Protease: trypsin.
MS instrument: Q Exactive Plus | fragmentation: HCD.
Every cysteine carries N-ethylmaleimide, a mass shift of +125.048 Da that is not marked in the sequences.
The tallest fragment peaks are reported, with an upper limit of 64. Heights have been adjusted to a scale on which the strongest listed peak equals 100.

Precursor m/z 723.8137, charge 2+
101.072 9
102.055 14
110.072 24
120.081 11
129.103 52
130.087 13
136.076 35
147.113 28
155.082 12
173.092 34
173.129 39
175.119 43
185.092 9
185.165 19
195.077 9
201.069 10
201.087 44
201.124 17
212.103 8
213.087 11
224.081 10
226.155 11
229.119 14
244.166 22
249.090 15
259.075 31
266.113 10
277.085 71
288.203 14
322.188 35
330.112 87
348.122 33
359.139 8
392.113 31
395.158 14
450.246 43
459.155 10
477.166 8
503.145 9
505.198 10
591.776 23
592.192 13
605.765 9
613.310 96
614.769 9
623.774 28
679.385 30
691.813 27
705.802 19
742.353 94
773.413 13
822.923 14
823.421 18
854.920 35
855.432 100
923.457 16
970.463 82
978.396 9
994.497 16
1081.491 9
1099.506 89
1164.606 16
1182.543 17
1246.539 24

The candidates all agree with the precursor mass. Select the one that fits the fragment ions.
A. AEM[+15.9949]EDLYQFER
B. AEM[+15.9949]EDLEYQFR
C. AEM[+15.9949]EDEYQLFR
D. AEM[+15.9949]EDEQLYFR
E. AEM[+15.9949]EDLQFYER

B
A count of matched b and y ions gives 11 for A, 14 for B, 11 for C, 11 for D and 11 for E.

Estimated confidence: 99%
Peaks accounted for: y6 = 855.432; y4 = 613.310; y5 = 742.353; y8 = 1099.506; b3-H2O = 330.112; y7 = 970.463; int. EM[+15.9949] = 277.085; b2 = 201.087; y3 = 450.246; y1 = 175.119; y2 = 322.188; imm Y = 136.076; a2 = 173.092; b3 = 348.122; int. EM[+15.9949]-H2O = 259.075; int. M[+15.9949]ED = 392.113; y9 2+ = 623.774; precursor-CH4SO 2+ = 691.813; y9 = 1246.539; y9-CH4SO 2+ = 591.776; y9-CH4SO = 1182.543; int. DL-CO = 201.124; int. EM[+15.9949]-CO = 249.090; int. DL = 229.119; imm E = 102.055; b5 = 592.192; imm F = 120.081; int. M[+15.9949]EDL = 505.198; b4-H2O = 459.155; y8-H2O = 1081.491; y9-H2O 2+ = 614.769; imm Q = 101.072; b4 = 477.166